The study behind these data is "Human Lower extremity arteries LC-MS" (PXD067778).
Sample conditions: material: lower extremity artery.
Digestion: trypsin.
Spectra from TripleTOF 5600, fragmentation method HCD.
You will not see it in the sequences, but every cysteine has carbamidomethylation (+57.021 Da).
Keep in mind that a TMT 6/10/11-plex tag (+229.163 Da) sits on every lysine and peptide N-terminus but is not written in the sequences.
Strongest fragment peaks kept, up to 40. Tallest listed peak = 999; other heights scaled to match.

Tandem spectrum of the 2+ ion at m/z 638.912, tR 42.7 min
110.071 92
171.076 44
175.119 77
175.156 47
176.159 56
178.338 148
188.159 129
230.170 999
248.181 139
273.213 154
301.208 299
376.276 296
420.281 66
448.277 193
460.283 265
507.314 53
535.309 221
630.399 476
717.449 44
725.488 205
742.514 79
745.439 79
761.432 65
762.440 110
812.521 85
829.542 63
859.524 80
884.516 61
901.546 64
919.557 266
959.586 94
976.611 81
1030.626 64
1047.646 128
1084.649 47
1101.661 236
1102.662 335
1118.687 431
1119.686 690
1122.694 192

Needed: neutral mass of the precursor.
Neutral mass: 1275.809 Da; formula: (m/z − 1.00728) × 2.

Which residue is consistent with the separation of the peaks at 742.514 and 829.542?
Gap of 87.028 observed, consistent with residue mass 87.032 for serine (S).

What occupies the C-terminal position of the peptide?
K (lysine).

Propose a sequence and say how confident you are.
AFSPLRK [almost certain, 99%]

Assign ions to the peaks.
| m/z | ion |
|---|---|
| 376.28 | y1 |
| 742.51 | y4 |
| 829.54 | y5 |
| 976.61 | y6 |
| 301.21 | b1 |
| 448.28 | b2 |
| 535.31 | b3 |
| 745.44 | b5 |
| 901.55 | b6 |
| 725.49 | y4-NH3 |
| 812.52 | y5-NH3 |
| 959.59 | y6-NH3 |
| 884.52 | b6-NH3 |
| 273.21 | a1 |
| 420.28 | a2 |
| 507.31 | a3 |
| 717.45 | a5 |
| 630.40 | precursor-NH3(2+) |
| 230.17 | tag ion |

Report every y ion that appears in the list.
y1, y4, y5 and y6.